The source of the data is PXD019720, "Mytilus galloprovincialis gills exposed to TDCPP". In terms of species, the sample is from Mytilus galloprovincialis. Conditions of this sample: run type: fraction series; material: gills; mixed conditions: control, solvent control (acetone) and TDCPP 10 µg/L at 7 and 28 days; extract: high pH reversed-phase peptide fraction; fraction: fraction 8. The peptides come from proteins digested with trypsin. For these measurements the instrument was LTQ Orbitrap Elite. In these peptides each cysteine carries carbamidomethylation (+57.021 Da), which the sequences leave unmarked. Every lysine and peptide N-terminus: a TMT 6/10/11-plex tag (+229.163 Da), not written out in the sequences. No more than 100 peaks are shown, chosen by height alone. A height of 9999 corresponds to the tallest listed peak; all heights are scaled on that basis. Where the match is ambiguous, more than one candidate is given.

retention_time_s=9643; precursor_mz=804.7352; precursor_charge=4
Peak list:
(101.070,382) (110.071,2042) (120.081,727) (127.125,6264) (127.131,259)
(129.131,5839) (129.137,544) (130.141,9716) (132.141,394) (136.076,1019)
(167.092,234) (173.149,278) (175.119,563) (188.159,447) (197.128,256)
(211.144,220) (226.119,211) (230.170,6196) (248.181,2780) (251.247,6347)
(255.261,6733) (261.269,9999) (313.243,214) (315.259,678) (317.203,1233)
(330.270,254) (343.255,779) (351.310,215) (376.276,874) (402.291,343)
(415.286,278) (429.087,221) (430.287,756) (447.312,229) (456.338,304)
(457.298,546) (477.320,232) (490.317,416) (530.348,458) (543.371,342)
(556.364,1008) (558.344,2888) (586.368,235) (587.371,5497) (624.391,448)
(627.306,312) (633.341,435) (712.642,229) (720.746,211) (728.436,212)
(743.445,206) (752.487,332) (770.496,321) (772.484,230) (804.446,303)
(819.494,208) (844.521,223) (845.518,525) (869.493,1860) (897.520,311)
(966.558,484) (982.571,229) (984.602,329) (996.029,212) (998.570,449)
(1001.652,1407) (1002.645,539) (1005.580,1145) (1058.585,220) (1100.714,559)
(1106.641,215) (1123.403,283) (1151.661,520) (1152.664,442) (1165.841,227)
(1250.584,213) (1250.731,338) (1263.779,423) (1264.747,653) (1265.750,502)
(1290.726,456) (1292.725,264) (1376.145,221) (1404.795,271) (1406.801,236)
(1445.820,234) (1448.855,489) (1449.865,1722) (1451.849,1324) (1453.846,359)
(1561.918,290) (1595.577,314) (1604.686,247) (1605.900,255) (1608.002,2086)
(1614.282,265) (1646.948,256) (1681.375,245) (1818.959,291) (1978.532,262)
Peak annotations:
101.070: Q immonium
127.125: reporter
127.131: reporter
129.131: reporter
129.137: reporter
130.141: reporter
136.076: Y immonium
230.170: whole tag
317.203: b1
376.276: y1
402.291: a2
415.286: y2-H2O
430.287: b2
490.317: y3
530.348: a3
558.344: b3
587.371: y4
869.493: b6
897.520: internal PVDIKD
982.571: b7
1001.652: y6
1100.714: y7
1263.779: y8
1448.855: y10
Peptide call: SIQPVDIKDTVLGQYVGKPGGK (secure, 99%)
Modifications: only the fixed ones
Chemical formula: C135[13C]16H251N31[15N]4O40
Calculated monoisotopic mass: 3214.9101 Da
Precursor error: +0.5 ppm
Intensity explained: 46%
Cleavages seen: 12 of 21
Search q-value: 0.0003
Protein's organism: Mytilus galloprovincialis
Precursor neutral mass: 3214.912 Da